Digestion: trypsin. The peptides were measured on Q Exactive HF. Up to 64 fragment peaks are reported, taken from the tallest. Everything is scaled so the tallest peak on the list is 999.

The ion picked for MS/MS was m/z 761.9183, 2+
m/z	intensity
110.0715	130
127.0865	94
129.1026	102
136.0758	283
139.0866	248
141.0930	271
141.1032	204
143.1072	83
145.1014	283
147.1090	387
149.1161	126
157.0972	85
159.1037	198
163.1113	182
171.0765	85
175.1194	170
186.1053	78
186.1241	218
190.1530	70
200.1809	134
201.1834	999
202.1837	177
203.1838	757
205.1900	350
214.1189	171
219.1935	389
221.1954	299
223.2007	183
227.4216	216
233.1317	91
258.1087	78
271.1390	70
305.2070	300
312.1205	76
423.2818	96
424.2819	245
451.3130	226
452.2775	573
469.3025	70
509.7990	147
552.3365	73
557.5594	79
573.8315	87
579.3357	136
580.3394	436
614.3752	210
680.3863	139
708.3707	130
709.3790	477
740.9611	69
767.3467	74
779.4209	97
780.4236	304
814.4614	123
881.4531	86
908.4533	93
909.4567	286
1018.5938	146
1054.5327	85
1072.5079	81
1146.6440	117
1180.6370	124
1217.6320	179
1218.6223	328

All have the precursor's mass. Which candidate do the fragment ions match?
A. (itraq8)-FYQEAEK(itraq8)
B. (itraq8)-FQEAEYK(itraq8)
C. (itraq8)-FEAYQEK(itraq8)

B. The matched b and y ions number 3 for A, 9 for B and 3 for C.

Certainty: 0.99
Ion assignments: [(451.3130, "y1"), (614.3752, "y2"), (814.4614, "y4"), (452.2775, "b1"), (580.3394, "b2"), (709.3790, "b3"), (780.4236, "b4"), (909.4567, "b5"), (1072.5079, "b6"), (1054.5327, "b6-H2O"), (424.2819, "a1"), (552.3365, "a2"), (136.0758, "imm Y")]